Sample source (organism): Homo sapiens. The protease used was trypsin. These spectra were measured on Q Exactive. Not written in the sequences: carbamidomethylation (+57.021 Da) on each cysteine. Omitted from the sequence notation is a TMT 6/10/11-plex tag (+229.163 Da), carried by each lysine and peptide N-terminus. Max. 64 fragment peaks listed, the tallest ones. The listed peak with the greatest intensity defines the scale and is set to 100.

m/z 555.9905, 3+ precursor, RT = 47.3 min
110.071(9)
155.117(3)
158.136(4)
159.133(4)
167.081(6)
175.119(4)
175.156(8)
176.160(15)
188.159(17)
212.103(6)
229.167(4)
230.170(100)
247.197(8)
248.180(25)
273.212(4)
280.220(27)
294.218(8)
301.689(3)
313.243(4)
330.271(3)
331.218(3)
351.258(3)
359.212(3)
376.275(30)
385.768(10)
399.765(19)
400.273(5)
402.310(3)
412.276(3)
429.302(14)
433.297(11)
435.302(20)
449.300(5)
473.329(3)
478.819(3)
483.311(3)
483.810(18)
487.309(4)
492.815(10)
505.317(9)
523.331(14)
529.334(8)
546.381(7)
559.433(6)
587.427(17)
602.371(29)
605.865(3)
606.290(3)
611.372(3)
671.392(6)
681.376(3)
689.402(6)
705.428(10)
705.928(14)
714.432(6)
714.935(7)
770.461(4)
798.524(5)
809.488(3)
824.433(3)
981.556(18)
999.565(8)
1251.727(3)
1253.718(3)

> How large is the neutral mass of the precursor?
Subtract 1.00728 from the m/z and multiply the result by 3: 1664.950 Da.

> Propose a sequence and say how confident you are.
KPNVS(ph)PEK
Probability: 0.99
Lower-ranked matches: none found

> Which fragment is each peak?
230.170 [intact tag] | 294.218 [b1++] | 301.689 [y3++] | 376.275 [y1] | 399.765 [b3++] | 449.300 [b4++] | 483.810 [b5-H3PO4++] | 487.309 [y2-H2O] | 505.317 [y2] | 523.331 [precursor-H3PO4+++] | 559.433 [a1] | 587.427 [b1] | 602.371 [y3] | 671.392 [y4-H3PO4] | 770.461 [y5-H3PO4] | 798.524 [b3] | 981.556 [y7-H3PO4]

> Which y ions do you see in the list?
y1, y2 and y3.

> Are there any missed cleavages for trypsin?
There are none.

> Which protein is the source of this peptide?
Synaptotagmin-like protein 2 (SYTL2, Q9HCH5), residues 150 to 157.

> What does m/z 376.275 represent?
m/z 376.275: y1, the last residue (K), charge 1+.